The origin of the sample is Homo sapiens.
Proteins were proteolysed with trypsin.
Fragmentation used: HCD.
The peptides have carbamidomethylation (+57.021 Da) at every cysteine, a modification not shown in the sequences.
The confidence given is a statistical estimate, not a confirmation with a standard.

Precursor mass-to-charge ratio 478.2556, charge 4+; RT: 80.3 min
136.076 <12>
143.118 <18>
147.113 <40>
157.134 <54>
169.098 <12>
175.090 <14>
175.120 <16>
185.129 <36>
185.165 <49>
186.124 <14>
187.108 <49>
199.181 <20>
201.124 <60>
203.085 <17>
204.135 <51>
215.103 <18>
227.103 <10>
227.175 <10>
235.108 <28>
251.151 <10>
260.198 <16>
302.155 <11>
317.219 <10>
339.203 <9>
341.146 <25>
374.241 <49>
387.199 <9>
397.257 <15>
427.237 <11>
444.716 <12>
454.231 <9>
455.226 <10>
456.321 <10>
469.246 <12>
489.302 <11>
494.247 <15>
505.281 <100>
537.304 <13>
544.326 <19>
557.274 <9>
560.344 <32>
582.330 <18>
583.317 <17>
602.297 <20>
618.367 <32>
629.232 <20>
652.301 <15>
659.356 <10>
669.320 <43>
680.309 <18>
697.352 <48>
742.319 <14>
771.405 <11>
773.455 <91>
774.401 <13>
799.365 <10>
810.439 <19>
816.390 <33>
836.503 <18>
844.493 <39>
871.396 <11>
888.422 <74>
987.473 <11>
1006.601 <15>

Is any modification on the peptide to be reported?
No modifications to list.

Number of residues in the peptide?
A total of 16 residues.

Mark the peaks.
147.113: y1 +K; 260.198: y2 +I; 397.257: y3 +H; 544.326: y4 +F; 659.356: y5 +D; 387.199: y6(2+) +N; 888.422: y7 +D; 444.716: y7(2+); 494.247: y8(2+) +V; 697.352: b6; 810.439: b7 +I; 871.396: y7-NH3; 339.203: b3-H2O; 201.124: a2; 341.146: int PEN; 454.231: int PENI

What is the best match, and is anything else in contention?
DLKPENILVDNDFHIK
Reliability: near certain, 99%

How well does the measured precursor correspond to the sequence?
Calculated m/z: 478.2559; error: -0.6 ppm.

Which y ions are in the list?
y1, y2, y3, y4, y5, y6, y7 and y8.

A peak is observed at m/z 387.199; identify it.
The ion y6(2+) gives the peak at m/z 387.199; it corresponds to the last 6 residues (NDFHIK), charge 2+.

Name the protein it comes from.
Receptor-interacting serine/threonine-protein kinase 1 (RIPK1, Q13546), residues 138 to 153.